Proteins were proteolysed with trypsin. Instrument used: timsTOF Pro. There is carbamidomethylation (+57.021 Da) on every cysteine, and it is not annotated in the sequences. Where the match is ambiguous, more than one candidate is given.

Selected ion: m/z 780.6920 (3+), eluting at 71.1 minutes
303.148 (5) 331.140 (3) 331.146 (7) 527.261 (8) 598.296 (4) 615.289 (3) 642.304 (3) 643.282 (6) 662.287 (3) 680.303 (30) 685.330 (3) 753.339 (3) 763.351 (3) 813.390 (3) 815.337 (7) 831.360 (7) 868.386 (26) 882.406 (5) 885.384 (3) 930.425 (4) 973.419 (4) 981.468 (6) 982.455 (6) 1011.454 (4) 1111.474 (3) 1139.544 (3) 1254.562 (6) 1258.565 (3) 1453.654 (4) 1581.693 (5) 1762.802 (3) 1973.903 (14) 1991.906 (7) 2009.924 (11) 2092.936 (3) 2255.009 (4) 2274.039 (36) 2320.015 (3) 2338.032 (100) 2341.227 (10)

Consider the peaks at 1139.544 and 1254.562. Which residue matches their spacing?
The difference is 115.018, which corresponds to aspartate (D), residue mass 115.027.

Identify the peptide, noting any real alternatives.
CGIPVASQCIDGTLSTPECFK
Reliability: near certain, 99%
Not ruled out: none

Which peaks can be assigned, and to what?
680.303 is y5 | 868.386 is y7 | 2009.924 is y18 | 527.261 is b5 | 1991.906 is y18-H2O | 331.146 is b3 | 981.468 is y8 | 643.282 is int PVASQC | 1254.562 is y11 | 303.148 is a3 | 973.419 is b9 | 598.296 is b6 | 1139.544 is y10 | 662.287 is y5-H2O | 813.390 is b8 | 1258.565 is b12 | 763.351 is y6-H2O | 685.330 is b7

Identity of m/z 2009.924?
m/z 2009.924: y18, the last 18 residues (PVASQCIDGTLSTPECFK), charge 1+.

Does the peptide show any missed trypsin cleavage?
No.